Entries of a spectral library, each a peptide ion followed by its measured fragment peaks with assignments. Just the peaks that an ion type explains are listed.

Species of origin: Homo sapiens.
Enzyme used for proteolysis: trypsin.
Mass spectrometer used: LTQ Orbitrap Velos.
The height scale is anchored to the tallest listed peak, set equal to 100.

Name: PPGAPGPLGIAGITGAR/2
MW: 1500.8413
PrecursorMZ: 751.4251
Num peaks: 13
127.0872 16 int PG-CO
155.0814 84 int PG
226.1185 49 int PGA
252.1336 52 b_3
295.1763 98 a_4
323.1715 76 b_4
590.3445 38 y_13^2
645.3683 55 y_7
758.4575 13 y_8
815.4648 52 y_9
1025.6112 16 y_11
1082.6287 23 y_12
1179.6851 100 y_13
Estimated confidence: 0.99